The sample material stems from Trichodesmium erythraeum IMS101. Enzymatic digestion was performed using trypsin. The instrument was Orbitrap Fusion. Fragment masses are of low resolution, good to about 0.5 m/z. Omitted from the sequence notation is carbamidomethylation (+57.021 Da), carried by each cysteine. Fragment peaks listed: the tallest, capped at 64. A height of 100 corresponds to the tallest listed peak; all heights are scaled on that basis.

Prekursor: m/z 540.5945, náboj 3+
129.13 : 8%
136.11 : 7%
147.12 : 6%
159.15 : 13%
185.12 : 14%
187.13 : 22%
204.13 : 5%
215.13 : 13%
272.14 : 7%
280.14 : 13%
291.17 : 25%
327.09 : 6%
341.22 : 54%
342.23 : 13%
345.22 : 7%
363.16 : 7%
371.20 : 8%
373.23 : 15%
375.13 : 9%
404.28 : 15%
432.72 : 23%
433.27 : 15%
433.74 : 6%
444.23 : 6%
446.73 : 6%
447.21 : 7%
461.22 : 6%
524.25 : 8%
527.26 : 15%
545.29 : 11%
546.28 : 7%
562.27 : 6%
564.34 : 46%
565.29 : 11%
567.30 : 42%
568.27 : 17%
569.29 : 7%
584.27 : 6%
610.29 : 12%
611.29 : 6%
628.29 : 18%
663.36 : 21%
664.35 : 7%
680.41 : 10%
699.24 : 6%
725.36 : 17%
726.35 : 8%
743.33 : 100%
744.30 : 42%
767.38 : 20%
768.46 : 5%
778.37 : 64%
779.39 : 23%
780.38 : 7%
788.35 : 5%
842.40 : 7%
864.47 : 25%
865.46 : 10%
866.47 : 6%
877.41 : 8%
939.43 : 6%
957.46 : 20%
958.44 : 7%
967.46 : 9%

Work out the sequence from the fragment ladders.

The uncharged mass of the precursor at m/z 540.5945 (3+) is 1618.762 Da.

Start at 19.018 (water plus a proton) and follow the y series from the C-terminus:
y1 147.12: +128.10 = K/Q
y2 204.13: +57.01 = G
y3 291.17: +87.04 = S
y4 404.28: +113.11 = L/I
y5 564.34: +160.06 = C(+57.02)
y6 663.36: +99.02 = V
y7 778.37: +115.01 = D
y8 877.41: +99.04 = V
Gap from the last y ion to MH+: 742.36 = an unread stretch

b-ion series, N-terminus onward, starting at 1.007 (a proton):
b2 272.14: +271.13 = a gap that fits D + R (order open)
b3 373.23: +101.09 = T
b5 527.26: +154.03 = a gap that fits G + P (order open)
b6 628.29: +101.03 = T
b7 743.33: +115.04 = D
b8 842.40: +99.07 = V
b9 957.46: +115.06 = D

Partial sequence: {271.13}T{154.03}TDVDVCLSG(K/Q). Any L could be I.

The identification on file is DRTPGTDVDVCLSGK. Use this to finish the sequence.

DR weighs 271.128, for the gap of 271.13.
PG weighs 154.074, for the gap of 154.03.
The whole peptide comes to 1618.762 Da, against 1618.762 measured.

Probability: 99%
Fragment matches:
* 129.13 = y1-H2O
* 147.12 = y1
* 187.13 = y2-NH3 or b3^2
* 204.13 = y2
* 272.14 = b2
* 291.17 = y3
* 345.22 = a3
* 363.16 = b7-H2O^2
* 373.23 = b3
* 404.28 = y4
* 527.26 = b5
* 564.34 = y5
* 565.29 = y5 M+1
* 610.29 = b6-H2O
* 628.29 = b6
* 663.36 = y6
* 664.35 = y6 M+1
* 725.36 = b7-H2O
* 743.33 = b7
* 744.30 = b7 M+1
* 778.37 = y7
* 779.39 = y7 M+1
* 842.40 = b8
* 877.41 = y8
* 939.43 = b9-H2O
* 957.46 = b9
* 958.44 = b9 M+1